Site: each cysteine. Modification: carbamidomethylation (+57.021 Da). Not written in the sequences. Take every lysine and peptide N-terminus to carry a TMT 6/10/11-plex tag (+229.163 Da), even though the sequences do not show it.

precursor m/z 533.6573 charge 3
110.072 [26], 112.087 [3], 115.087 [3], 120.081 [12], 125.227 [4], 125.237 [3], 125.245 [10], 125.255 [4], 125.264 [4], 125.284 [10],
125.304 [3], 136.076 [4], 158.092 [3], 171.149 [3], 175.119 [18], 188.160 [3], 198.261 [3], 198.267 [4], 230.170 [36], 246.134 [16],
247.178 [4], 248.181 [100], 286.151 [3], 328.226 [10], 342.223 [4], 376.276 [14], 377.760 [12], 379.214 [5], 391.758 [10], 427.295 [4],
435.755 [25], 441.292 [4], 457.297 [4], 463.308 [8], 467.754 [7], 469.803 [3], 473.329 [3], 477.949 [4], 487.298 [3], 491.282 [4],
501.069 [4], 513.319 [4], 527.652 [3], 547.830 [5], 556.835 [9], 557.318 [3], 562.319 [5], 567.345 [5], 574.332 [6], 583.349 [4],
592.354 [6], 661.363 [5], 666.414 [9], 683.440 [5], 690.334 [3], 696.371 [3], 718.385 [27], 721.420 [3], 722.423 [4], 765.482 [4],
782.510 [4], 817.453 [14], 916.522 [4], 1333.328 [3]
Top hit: RPTVVVGSSALQR
Estimated confidence: confident, 99%
PTMs: only the fixed ones
Formula: C66[13C]4H124N21[15N]O20
Precursor error: +2.1 ppm
Matched intensity: 37%
Bonds covered: 8 of 12
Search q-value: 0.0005
Precursor neutral mass: 1597.950 Da
Interpreted peaks: [(175.119, "y1 +R"), (487.298, "y4 +ALQ"), (574.332, "y5 +S"), (661.363, "y6 +S"), (718.385, "y7 +G"), (817.453, "y8 +V"), (916.522, "y9 +V"), (683.440, "b4"), (342.223, "b4 2+"), (782.510, "b5 +V"), (391.758, "b5 2+"), (441.292, "b6 2+ +V"), (469.803, "b7 2+ +G"), (513.319, "b8 2+ +S"), (556.835, "b9 2+ +S"), (592.354, "b10 2+ +A"), (158.092, "y1-NH3"), (286.151, "y2-NH3"), (567.345, "b3-NH3"), (666.414, "b4-NH3"), (765.482, "b5-NH3"), (547.830, "b9-H2O 2+"), (583.349, "b10-H2O 2+"), (527.652, "prec-H2O 3+"), (112.087, "immonium R-NH3"), (230.170, "tag ion")]

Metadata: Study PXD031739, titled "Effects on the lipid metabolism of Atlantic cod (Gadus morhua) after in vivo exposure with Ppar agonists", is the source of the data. This sample is of Gadus morhua origin. Juvenile male Atlantic cod were injected with the Ppar agonists WY-14,643 or GW501516 at low and high dose, or with solvent control. Liver proteomics with TMT 10-plex labelling was used to study effects on lipid metabolism. Liver lysed in urea, trypsin digested, TMT 10-plex labelled, high-pH reversed-phase fractionated into 8 fractions, 2-hour nano-LC gradient, Q Exactive HF. Sample details: material: liver. Digestion of the proteins employed trypsin. Tandem mass spectra were obtained by HCD.